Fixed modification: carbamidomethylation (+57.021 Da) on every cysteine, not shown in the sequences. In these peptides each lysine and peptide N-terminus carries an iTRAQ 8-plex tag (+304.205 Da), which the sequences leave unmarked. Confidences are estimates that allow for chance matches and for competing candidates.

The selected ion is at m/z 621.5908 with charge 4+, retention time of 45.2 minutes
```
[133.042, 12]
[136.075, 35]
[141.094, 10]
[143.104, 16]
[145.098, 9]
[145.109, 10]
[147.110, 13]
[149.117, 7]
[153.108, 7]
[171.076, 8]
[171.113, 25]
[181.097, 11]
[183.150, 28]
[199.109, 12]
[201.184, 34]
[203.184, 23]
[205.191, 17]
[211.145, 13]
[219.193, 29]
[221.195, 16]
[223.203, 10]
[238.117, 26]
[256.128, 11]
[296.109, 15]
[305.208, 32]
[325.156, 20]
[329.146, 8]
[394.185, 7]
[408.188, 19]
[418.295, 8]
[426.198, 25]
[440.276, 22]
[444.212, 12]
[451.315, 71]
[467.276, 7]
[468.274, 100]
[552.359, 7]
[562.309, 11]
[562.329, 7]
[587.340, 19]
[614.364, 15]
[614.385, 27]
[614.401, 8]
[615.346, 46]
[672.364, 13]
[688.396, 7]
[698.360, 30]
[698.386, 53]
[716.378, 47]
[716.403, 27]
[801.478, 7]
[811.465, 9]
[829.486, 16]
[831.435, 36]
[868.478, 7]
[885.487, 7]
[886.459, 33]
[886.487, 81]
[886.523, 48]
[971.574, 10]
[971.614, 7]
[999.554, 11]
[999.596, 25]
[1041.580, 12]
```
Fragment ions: 451.315 [y1 +K], 614.385 [y2 +Y], 831.435 [y4 +GC], 1041.580 [y6 +PL], 468.274 [b1 +Y], 615.346 [b2 +F], 716.403 [b3 +T], 829.486 [b4 +L], 886.487 [b5 +G], 999.596 [b6 +L], 999.554 [y16-H2O²⁺], 698.386 [b3-H2O], 811.465 [b4-H2O], 868.478 [b5-H2O], 440.276 [a1], 587.340 [a2], 688.396 [a3], 171.113 [LG internal], 181.097 [PT-H2O internal], 183.150 [LP-CO internal], 199.109 [PT internal], 211.145 [LP internal], 238.117 [PTG-H2O internal], 256.128 [PTG internal], 444.212 [PTGST internal], 133.042 [imm(C(cam))], 136.075 [imm(Y)]
Candidates:
  YFTLGLPTGSTPLGCYK (60%)
  YFTLGLPTGSTPIGCYK (40%)
Mass alone cannot separate the I and L versions.
Observed mass: 2482.334 Da

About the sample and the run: Organism of origin: Felis catus. Conditions of this sample: time: 7 days post-infection. The sample was digested using trypsin. MS/MS acquired on TripleTOF 5600.